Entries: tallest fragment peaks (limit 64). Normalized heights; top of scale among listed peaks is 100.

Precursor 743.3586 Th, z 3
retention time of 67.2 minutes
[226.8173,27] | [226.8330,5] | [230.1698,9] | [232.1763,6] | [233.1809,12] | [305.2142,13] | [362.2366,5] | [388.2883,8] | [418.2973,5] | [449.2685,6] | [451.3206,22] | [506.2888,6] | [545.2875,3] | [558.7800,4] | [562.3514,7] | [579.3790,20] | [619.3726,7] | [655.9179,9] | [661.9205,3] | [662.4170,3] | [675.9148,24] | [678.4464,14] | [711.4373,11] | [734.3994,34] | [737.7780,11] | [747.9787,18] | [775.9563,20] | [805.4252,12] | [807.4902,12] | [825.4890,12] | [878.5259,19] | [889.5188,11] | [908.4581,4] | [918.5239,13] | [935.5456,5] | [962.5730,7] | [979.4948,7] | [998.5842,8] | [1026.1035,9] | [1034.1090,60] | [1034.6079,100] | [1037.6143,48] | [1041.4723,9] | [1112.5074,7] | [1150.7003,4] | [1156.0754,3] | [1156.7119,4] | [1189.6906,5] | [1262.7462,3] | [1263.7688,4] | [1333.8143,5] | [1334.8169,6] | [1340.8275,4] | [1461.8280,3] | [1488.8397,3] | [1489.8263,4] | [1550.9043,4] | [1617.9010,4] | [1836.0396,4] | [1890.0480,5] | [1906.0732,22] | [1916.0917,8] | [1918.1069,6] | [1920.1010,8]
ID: (tmtpro)-ISGWC(cam)AHAFEQYANNR
Assignment confidence: fairly confident
Lower-ranked matches: none close
Molecular formula: C92[13C]7H143N27[15N]2O28S; Calculated monoisotopic mass: 2227.0554 Da; Mass error: -0.6 ppm; Explained intensity: 7%; Organism: Bdellovibrio bacteriovorus; Neutral mass: 2227.054 Da; Order taken from the database: S2-G3, W4-C5, F9-R16
Labelled peaks:
[226.8173,27] "n/a" | [226.8330,5] "n/a" | [230.1698,9] "n/a" | [232.1763,6] "n/a" | [233.1809,12] "n/a" | [305.2142,13] "intact tag" | [362.2366,5] "n/a" | [388.2883,8] "n/a" | [418.2973,5] "b1+" | [449.2685,6] "n/a" | [451.3206,22] "n/a" | [506.2888,6] "n/a" | [545.2875,3] "n/a" | [558.7800,4] "b7++" | [562.3514,7] "b3+" | [579.3790,20] "n/a" | [619.3726,7] "n/a" | [655.9179,9] "n/a" | [661.9205,3] "n/a" | [662.4170,3] "n/a" | [675.9148,24] "n/a" | [678.4464,14] "n/a" | [711.4373,11] "n/a" | [734.3994,34] "n/a" | [737.7780,11] "n/a" | [747.9787,18] "n/a" | [775.9563,20] "n/a" | [805.4252,12] "n/a" | [807.4902,12] "n/a" | [825.4890,12] "n/a" | [878.5259,19] "n/a" | [889.5188,11] "n/a" | [908.4581,4] "b5+" | [918.5239,13] "n/a" | [935.5456,5] "n/a" | [962.5730,7] "n/a" | [979.4948,7] "b6+" | [998.5842,8] "n/a" | [1026.1035,9] "n/a" | [1034.1090,60] "n/a" | [1034.6079,100] "n/a" | [1037.6143,48] "n/a" | [1041.4723,9] "y8+" | [1112.5074,7] "y9+" | [1150.7003,4] "n/a" | [1156.0754,3] "n/a" | [1156.7119,4] "n/a" | [1189.6906,5] "n/a" | [1262.7462,3] "n/a" | [1263.7688,4] "n/a" | [1333.8143,5] "n/a" | [1334.8169,6] "n/a" | [1340.8275,4] "n/a" | [1461.8280,3] "n/a" | [1488.8397,3] "n/a" | [1489.8263,4] "n/a" | [1550.9043,4] "n/a" | [1617.9010,4] "n/a" | [1836.0396,4] "n/a" | [1890.0480,5] "n/a" | [1906.0732,22] "n/a" | [1916.0917,8] "n/a" | [1918.1069,6] "n/a" | [1920.1010,8] "n/a"
Probably mixed in: (tmtpro)-GSGIDALK(tmtpro)AEVQK(tmtpro) (3+), giving b2+ at 449.2685 | y1+ at 451.3206 | b3+ at 506.2888 | y2+ at 579.3790 | b4+ at 619.3726 | y3+ at 678.4464 | b5+ at 734.3994 | y4+ at 807.4902 | y5+ at 878.5259 | b7+ at 918.5239 | b10+ at 1550.9043

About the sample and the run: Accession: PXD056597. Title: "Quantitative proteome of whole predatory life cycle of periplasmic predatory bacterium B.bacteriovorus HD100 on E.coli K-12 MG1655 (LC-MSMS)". The analysed material came from Bdellovibrio bacteriovorus HD100. Sample conditions: strain: HD100 and K-12 MG1655; material: cell pellet; genotype: wild type; medium: Ca/HEPES buffer. Protein cleavage by trypsin. The mass spectrometer used for acquisition was Orbitrap Fusion Lumos.